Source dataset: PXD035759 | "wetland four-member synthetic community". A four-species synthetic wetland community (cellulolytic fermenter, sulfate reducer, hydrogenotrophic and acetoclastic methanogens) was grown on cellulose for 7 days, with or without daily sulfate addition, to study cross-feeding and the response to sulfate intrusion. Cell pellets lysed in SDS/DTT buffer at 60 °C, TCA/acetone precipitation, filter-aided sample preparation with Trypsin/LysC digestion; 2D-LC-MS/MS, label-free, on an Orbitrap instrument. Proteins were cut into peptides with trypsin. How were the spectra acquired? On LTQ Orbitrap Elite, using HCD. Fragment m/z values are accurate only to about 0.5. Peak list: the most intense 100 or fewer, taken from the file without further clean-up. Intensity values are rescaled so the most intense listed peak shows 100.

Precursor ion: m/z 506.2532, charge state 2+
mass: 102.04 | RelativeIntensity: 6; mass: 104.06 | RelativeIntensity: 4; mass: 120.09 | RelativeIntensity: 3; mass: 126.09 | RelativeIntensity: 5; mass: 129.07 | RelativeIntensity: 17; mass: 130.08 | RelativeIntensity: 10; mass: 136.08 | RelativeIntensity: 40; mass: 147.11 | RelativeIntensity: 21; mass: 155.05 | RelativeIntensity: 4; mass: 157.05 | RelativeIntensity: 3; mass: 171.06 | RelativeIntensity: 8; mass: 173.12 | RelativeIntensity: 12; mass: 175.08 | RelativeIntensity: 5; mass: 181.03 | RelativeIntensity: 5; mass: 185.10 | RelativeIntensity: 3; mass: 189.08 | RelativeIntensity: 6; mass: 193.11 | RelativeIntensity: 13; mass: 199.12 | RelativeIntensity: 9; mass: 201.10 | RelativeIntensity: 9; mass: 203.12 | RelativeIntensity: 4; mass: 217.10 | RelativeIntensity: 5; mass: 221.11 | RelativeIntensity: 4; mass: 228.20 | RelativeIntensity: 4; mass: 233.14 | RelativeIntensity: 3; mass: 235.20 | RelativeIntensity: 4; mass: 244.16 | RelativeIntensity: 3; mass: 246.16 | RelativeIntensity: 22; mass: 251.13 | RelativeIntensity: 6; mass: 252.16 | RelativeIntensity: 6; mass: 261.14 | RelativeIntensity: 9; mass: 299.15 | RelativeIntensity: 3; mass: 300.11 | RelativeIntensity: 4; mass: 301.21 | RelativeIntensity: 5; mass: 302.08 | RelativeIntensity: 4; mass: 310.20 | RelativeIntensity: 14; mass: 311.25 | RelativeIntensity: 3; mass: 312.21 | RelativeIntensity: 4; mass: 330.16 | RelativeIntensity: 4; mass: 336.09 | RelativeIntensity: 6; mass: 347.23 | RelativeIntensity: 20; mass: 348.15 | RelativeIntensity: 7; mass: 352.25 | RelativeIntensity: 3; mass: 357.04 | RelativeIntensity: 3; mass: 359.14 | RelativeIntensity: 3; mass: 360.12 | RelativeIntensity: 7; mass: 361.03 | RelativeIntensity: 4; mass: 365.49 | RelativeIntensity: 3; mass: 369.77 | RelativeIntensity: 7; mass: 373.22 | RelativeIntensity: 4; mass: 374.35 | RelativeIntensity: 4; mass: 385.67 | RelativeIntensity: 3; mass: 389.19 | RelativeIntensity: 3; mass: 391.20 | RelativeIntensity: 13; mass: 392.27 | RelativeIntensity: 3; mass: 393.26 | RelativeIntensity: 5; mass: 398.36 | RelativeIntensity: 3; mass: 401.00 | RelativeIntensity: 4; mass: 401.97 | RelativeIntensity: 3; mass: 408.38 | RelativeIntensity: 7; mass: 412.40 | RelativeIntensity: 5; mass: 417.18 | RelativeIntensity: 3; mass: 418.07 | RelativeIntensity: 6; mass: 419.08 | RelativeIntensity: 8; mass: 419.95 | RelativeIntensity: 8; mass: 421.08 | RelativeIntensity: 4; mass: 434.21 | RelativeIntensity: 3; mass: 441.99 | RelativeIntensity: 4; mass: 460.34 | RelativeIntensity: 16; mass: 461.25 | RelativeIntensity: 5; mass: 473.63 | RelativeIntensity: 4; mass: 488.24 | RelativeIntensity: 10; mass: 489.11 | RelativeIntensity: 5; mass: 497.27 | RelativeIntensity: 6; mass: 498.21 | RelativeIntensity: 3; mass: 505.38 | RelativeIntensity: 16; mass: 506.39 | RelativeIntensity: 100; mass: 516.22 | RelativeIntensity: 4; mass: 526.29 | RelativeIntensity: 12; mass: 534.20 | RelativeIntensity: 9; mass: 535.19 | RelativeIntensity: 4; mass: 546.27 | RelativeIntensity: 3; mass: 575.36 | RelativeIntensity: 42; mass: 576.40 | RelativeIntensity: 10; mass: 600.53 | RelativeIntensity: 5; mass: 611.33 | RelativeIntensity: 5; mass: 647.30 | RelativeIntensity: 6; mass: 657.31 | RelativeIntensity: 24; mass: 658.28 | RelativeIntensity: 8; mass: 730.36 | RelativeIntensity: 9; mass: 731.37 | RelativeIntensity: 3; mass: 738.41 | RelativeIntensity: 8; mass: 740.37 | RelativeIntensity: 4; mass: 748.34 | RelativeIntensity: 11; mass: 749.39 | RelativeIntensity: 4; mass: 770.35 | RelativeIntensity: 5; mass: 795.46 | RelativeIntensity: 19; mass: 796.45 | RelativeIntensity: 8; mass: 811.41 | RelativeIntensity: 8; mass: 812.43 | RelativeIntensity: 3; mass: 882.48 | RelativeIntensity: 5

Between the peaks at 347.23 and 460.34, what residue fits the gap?
gap=113.11; residue=leucine or isoleucine (L/I); residue mass=113.08

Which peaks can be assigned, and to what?
147.11 = y1 +K; 347.23 = y3 +TV; 460.34 = y4 +I; 575.36 = y5 +D; 738.41 = y6 +Y; 795.46 = y7 +G; 398.36 = y7++; 882.48 = y8 +S; 217.10 = b2 +ES; 129.07 = y1-H2O; 228.20 = y2-H2O; 330.16 = y3-NH3; 389.19 = y7-H2O++; 199.12 = b2-H2O; 534.20 = b5-H2O; 647.30 = b6-H2O; 748.34 = b7-H2O; 102.04 = a1; 189.08 = a2; 246.16 = y2 or a3; 497.27 = prec-H2O++; 136.08 = Y immonium; 461.25 = y4 13C; 535.19 = b5-H2O 13C; 576.40 = y5 13C; 749.39 = b7-H2O 13C; 796.45 = y7 13C

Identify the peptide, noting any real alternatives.
* ESGYDITVK	0.99